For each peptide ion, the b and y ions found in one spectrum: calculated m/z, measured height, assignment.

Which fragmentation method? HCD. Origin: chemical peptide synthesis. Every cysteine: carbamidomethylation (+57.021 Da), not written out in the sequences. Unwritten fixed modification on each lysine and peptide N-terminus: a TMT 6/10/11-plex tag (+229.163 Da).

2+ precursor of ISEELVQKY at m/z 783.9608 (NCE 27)
343.254 60 b1
430.286 15 b2
539.339 32 y2
559.329 25 b3
667.398 51 y3
688.371 50 b4
693.424 100 b8++
766.466 38 y4
801.456 51 b5
879.550 28 y5
900.524 56 b6
1008.593 25 y6
1028.583 19 b7
1137.635 12 y7
1224.667 77 y8

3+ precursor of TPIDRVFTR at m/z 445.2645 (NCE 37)
175.119 73 y1
276.167 11 y2
331.218 100 b1
339.706 72 y5++
397.219 8 y6++
406.745 27 b5++
423.235 50 y3
428.271 4 b2
456.279 9 b6++
502.288 59 y8++
522.303 58 y4
529.813 17 b7++
541.355 26 b3
580.337 13 b8++
656.382 45 b4

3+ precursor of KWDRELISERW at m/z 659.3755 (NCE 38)
205.097 35 y1
294.218 28 b1++
361.198 75 y2
387.257 9 b2++
444.771 97 b3++
490.241 6 y3
522.821 32 b4++
544.796 83 y8++
587.343 32 b5++
587.428 25 b1
643.885 31 b6++
690.357 11 y5
700.427 26 b7++
743.943 15 b8++
803.441 31 y6
808.464 100 b9++
888.534 53 b3
932.484 18 y7
1088.585 6 y8

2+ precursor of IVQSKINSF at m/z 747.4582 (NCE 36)
166.086 2 y1
253.118 2 y2
343.254 100 b1
367.161 1 y3
442.323 52 b2
507.839 51 b5++
564.381 21 b6++
570.381 34 b3
621.403 34 b7++
657.413 16 b4
664.919 11 b8++
837.503 8 y5
924.535 19 y6
1014.671 2 b5
1052.594 17 y7
1151.662 28 y8